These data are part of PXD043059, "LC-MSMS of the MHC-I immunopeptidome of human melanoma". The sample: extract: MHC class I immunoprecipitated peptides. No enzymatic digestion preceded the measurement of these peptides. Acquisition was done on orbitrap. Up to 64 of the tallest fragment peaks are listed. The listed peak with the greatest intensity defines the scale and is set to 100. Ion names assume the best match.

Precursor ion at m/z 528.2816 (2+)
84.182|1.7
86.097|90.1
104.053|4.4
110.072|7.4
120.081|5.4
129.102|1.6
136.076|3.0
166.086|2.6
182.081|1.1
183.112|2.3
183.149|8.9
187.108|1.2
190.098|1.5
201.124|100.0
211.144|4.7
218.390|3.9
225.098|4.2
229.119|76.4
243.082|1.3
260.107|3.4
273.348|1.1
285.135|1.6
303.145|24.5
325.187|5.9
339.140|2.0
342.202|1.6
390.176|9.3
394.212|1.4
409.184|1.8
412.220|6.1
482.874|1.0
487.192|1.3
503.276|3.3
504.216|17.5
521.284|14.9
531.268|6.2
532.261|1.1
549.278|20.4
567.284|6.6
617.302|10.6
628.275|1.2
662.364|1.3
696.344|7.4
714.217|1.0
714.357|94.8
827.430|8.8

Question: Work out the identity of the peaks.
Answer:
| m/z | ion |
|---|---|
| 86.097 | immonium L/I |
| 110.072 | immonium H |
| 120.081 | immonium F |
| 166.086 | y1 |
| 183.149 | int(IP-CO) |
| 201.124 | a2 |
| 211.144 | int(IP) |
| 225.098 | int(SH) |
| 229.119 | b2 |
| 285.135 | y2-H2O |
| 303.145 | y2 |
| 325.187 | int(PIN) |
| 339.140 | int(NSH) |
| 342.202 | b3 |
| 390.176 | y3 |
| 412.220 | int(PINS) |
| 487.192 | y4-NH3 |
| 504.216 | y4 |
| 549.278 | int(PINSH) |
| 617.302 | y5 |
| 696.344 | y6-H2O |
| 714.357 | y6 |

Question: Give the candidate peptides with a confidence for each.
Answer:
1. DIIPINSHF (firm, 99%)

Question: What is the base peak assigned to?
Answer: The peak at m/z 201.124 is a2: the first 2 residues (DI), charge 1+, minus CO.

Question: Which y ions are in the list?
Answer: y1, y2, y3, y4, y5 and y6.